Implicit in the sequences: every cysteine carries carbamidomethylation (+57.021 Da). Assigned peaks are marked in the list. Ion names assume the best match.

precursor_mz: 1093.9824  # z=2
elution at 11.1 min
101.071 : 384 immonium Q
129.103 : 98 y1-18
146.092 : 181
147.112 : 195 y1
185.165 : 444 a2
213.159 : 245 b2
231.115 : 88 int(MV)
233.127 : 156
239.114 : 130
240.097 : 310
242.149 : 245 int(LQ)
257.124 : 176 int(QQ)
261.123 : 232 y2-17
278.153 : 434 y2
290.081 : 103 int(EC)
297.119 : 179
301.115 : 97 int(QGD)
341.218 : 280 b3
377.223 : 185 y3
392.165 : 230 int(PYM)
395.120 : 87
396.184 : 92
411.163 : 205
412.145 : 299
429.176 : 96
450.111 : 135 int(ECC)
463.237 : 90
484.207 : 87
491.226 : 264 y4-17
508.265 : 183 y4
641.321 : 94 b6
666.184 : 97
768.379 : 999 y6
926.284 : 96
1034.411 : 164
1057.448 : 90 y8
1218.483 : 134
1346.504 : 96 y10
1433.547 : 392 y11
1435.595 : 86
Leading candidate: VLQQGDISECCEPYMVMK (almost certain)
Modified residues: only the fixed ones; Cleavages seen: 11 of 17; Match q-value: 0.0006; Measured neutral mass: 2185.950 Da; Order not shown by the fragments: V1-L2, Q4-D6, E9-C10, C11-E12, P13-Y14

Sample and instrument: Peptides were generated by digestion with trypsin. The peptides were measured on Orbitrap Fusion Lumos.